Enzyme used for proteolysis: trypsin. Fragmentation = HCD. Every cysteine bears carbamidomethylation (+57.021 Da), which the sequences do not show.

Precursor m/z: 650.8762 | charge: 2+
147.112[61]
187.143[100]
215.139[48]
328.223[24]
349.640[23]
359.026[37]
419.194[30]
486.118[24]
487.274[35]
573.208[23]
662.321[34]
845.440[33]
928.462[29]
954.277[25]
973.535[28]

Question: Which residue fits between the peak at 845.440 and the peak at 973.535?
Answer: The gap is 128.095, which matches lysine (K), residue mass 128.095.

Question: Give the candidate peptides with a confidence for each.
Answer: TIIKNNEDILK [high]

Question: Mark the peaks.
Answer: 147.112 [y1] | 845.440 [y7] | 973.535 [y8] | 487.274 [y8 2+] | 215.139 [b2] | 328.223 [b3] | 928.462 [b8] | 187.143 [a2]

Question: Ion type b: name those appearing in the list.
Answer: b2, b3 and b8.

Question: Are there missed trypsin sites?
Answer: Cleavage was missed after K4, for a total of 1.